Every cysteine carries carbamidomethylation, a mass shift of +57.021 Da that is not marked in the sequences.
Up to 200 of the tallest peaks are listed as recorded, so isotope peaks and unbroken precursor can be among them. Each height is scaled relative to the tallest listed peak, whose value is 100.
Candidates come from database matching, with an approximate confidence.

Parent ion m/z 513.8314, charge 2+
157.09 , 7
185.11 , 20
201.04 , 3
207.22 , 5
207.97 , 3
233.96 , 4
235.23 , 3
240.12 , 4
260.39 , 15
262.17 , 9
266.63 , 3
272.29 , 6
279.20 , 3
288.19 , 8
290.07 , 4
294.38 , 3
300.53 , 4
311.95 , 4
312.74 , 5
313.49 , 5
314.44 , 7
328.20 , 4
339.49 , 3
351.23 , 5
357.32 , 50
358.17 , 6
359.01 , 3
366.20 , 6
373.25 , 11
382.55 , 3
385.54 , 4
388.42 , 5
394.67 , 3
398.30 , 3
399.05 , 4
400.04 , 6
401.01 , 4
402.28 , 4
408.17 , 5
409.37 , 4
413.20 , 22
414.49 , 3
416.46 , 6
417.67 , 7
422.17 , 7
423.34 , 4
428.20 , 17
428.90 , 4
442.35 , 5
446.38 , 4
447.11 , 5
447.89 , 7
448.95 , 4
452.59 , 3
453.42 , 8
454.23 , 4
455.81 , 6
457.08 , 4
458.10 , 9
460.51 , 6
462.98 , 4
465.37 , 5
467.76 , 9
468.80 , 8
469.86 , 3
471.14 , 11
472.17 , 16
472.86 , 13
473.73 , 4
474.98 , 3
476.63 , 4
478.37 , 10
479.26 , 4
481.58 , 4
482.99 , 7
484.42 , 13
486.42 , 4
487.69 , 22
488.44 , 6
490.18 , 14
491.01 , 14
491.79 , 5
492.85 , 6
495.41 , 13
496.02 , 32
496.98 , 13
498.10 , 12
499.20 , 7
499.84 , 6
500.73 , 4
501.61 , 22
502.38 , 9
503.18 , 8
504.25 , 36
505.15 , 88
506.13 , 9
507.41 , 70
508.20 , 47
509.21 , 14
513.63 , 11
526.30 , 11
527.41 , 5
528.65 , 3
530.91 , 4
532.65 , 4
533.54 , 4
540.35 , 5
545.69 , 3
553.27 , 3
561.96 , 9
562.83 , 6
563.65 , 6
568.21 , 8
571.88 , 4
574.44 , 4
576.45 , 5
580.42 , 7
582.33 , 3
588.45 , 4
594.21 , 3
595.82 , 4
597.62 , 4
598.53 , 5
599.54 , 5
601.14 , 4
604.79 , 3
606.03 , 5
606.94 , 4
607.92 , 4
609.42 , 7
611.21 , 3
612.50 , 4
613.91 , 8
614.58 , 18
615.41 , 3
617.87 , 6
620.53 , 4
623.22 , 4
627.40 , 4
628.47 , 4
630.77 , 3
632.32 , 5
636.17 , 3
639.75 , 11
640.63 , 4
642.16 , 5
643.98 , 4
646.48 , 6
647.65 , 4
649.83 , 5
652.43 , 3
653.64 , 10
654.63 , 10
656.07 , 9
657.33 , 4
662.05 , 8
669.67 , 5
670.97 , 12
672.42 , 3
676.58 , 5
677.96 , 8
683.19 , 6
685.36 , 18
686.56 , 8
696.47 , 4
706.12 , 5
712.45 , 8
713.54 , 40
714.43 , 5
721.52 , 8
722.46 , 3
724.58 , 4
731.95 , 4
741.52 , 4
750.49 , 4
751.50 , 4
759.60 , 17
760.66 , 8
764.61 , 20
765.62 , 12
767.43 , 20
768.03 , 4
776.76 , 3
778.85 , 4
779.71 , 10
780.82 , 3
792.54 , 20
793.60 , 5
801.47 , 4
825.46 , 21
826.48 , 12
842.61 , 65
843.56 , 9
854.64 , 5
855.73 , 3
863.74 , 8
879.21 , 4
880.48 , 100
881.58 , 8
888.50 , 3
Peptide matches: {"ALEVIQLLK": "99%"}
PTMs: none | Chemical formula: C48H87N11O13 | Cleavages seen: 8 of 8 | Observed mass: 1025.648 Da
Fragment matches:
* 185.11 = b2
* 260.39 = y2
* 357.32 = y6++
* 373.25 = y3
* 413.20 = b4
* 478.37 = y8++
* 505.15 = parent-H2O++
* 526.30 = b5
* 527.41 = b5 isotope
* 614.58 = y5
* 615.41 = y5 isotope
* 713.54 = y6
* 714.43 = y6 isotope
* 767.43 = b7
* 842.61 = y7
* 843.56 = y7 isotope
* 880.48 = b8
* 881.58 = b8 isotope

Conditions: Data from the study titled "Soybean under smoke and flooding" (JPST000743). Experimental condition: organism: Glycine max. The proteins had been digested by trypsin. Data were collected on LTQ Orbitrap. The fragment scans are low resolution (about ±0.5 m/z).